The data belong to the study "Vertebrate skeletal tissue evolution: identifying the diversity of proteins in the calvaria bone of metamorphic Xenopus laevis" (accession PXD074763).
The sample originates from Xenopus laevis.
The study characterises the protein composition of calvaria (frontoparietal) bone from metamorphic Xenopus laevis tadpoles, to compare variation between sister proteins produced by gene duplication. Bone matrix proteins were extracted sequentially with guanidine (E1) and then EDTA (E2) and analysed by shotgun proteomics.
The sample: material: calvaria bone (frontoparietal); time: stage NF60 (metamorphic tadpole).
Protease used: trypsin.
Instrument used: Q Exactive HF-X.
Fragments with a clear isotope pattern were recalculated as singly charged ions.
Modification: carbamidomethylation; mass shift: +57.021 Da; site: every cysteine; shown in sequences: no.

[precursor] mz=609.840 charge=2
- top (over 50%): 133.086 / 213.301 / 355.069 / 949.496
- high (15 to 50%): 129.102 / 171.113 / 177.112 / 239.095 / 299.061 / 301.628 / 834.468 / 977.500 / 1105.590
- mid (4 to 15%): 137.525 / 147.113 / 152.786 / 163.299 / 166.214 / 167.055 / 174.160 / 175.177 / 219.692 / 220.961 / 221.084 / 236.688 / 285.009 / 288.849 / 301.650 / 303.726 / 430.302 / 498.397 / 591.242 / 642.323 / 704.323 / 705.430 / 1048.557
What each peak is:
  147.113 y1 +K
  430.302 y4 +ALV
  705.430 y6 +FQ
  834.468 y7 +E
  949.496 y8 +D
  1048.557 y9 +V
  1105.590 y10 +G
  171.113 b2 +IG
  129.102 y1-H2O
Possible identities:
1. IGVDEFQALVK (confidence 99%)
Modified residues: none; Chemical formula: C56H91N13O17; Calculated monoisotopic mass: 1217.6656 Da; Matched intensity: 31%; Precursor neutral mass: 1217.665 Da; Order not fixed by the main ion series: F6-Q7, A8-V10